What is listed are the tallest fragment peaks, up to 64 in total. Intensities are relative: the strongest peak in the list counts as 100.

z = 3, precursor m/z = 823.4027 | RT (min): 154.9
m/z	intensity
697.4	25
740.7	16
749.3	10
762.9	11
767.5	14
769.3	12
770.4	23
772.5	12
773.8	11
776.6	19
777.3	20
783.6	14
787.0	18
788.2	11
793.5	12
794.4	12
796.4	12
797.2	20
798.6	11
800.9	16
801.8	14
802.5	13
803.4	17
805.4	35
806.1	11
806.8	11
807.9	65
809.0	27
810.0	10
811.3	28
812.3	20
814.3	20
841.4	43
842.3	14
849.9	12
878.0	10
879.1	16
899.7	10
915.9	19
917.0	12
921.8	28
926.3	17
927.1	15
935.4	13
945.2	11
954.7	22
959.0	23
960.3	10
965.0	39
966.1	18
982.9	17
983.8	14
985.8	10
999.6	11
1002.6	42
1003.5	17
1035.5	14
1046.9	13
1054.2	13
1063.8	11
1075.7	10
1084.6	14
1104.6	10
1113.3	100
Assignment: C[Carbamidomethyl]M[Oxidation]WSSALNSLNLSFAGLEQVPK, 60%
Measured neutral mass: 2467.186 Da
Ion assignments: 697.4 = b12^2, 770.4 = y7, 805.4 = b14-H2O^2, 841.4 = y8, 842.3 = y8 isotope, 849.9 = b15^2, 999.6 = b18^2, 1113.3 = b20^2

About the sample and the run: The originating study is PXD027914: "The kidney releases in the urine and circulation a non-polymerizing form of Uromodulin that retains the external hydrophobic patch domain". Sample: Homo sapiens. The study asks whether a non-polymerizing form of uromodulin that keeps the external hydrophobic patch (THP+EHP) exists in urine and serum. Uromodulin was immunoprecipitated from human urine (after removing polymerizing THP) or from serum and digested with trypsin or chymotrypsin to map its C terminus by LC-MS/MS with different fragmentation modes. Recorded for this sample: method: Orbitrap Fusion Lumos, trypsin digest, CID. Protease for the digest: trypsin. Fragmentation technique: CID. MS2 resolution: low (0.5 m/z tolerance).